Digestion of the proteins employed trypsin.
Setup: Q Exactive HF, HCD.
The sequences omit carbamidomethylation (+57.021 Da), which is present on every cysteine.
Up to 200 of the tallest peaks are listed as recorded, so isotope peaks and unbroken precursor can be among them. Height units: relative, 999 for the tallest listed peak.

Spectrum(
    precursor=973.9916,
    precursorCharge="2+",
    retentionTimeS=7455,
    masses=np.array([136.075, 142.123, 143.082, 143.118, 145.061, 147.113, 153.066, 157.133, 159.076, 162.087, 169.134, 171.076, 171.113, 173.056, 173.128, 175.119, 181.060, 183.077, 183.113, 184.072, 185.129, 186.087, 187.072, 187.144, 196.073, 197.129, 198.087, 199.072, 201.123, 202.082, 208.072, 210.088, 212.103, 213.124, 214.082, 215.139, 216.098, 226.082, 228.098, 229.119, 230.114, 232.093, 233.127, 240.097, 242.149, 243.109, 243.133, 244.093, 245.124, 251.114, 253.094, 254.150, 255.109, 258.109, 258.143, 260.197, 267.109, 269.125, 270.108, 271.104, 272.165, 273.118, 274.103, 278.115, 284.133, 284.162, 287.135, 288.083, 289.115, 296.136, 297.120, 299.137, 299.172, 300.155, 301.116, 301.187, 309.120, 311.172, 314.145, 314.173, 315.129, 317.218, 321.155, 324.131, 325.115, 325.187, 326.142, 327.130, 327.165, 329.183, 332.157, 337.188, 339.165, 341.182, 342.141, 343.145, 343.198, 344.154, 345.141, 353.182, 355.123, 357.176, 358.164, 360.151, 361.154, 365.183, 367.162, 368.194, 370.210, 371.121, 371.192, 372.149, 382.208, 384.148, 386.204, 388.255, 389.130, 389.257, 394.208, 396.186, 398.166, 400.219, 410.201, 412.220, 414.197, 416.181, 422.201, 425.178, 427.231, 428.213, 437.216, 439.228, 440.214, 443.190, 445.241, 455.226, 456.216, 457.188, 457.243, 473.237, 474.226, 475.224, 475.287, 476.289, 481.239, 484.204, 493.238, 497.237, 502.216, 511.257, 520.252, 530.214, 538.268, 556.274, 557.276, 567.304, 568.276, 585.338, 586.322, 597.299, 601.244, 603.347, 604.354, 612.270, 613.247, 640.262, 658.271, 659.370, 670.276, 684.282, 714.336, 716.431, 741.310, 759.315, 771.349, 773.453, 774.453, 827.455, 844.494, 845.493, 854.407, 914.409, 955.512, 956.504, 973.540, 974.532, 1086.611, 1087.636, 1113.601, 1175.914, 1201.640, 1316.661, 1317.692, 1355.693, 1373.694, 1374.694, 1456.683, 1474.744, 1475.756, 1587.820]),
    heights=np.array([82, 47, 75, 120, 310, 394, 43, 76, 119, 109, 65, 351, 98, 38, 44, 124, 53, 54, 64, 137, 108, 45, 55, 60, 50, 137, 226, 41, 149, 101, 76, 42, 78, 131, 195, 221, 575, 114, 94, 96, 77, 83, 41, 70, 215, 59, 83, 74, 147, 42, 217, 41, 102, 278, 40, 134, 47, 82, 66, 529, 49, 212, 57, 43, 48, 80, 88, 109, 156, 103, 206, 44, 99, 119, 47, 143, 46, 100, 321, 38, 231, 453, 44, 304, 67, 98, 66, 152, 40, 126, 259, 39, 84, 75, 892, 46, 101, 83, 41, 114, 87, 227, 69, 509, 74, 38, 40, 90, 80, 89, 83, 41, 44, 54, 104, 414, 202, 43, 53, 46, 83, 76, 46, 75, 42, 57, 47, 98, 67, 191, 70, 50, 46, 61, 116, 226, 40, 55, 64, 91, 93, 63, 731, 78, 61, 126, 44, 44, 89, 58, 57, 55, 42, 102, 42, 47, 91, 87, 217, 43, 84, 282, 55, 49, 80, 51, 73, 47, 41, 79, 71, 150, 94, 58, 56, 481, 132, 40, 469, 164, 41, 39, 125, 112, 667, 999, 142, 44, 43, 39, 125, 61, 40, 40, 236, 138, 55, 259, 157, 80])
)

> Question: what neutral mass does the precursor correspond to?
1945.969 Da. Working: subtract the proton mass 1.00728 from the m/z, then multiply by 2.

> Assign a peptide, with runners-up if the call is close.
SGSGALTGDDLEAGLQSAGLK, 99%

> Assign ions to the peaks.
143.12 (internal GL-CO); 145.06 (b2+); 147.11 (y1+); 157.13 (internal AL-CO); 159.08 (internal TG); 171.11 (internal GL); 173.06 (internal GD); 184.07 (internal GSG-H2O); 185.13 (internal AL); 187.14 (internal LT-CO); 197.13 (internal LT-H2O); 198.09 (internal QS-H2O); 201.12 (internal DL-CO); 202.08 (internal GSG); 214.08 (b3-H2O+); 215.14 (internal LT); 216.10 (internal QS); 229.12 (internal DL); 232.09 (b3+); 240.10 (internal EAG-H2O); 242.15 (internal LQ); 243.13 (internal LE); 258.11 (internal EAG); 260.20 (y2+); 269.13 (internal QSA-H2O); 271.10 (b4-H2O+); 273.12 (internal GSGA); 274.10 (internal TGD); 287.14 (internal QSA); 288.08 (internal GDD); 289.12 (b4+); 299.17 (internal GLQ); 311.17 (internal LQS-H2O); 314.17 (internal LEA); 317.22 (y3+); 329.18 (internal LQS); 332.16 (a5+); 342.14 (b5-H2O+); 343.15 (b5-H2O+ M+1); 343.20 (internal GALT); 344.15 (internal QSAG); 360.15 (b5+); 361.15 (b5+ M+1); 370.21 (internal AGLQ); 371.19 (internal LEAG); 386.20 (internal GLQS); 388.26 (y4+); 389.13 (internal TGDD); 389.26 (y4+ M+1); 400.22 (internal LQSA); 445.24 (a6+); 455.23 (b6-H2O+); 473.24 (b6+); 475.29 (y5+); 476.29 (y5+ M+1); 556.27 (b7-H2O+); 557.28 (b7-H2O+ M+1); 585.34 (y6-H2O+); 586.32 (y6-NH3+); 603.35 (y6+); 604.35 (y6+ M+1); 716.43 (y7+); 773.45 (y8+); 774.45 (y8+ M+1); 827.46 (y9-NH3+); 844.49 (y9+); 845.49 (y9+ M+1); 955.51 (y10-H2O+); 956.50 (y10-NH3+); 1086.61 (y11+); 1201.64 (y12+); 1316.66 (y13+); 1355.69 (y14-H2O+); 1373.69 (y14+); 1374.69 (y14+ M+1); 1474.74 (y15+); 1475.76 (y15+ M+1); 1587.82 (y16+)

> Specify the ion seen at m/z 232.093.
The peak at m/z 232.093 comes from b3+, that is, the first 3 residues (SGS), charge 1+.

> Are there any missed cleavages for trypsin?
No missed cleavages.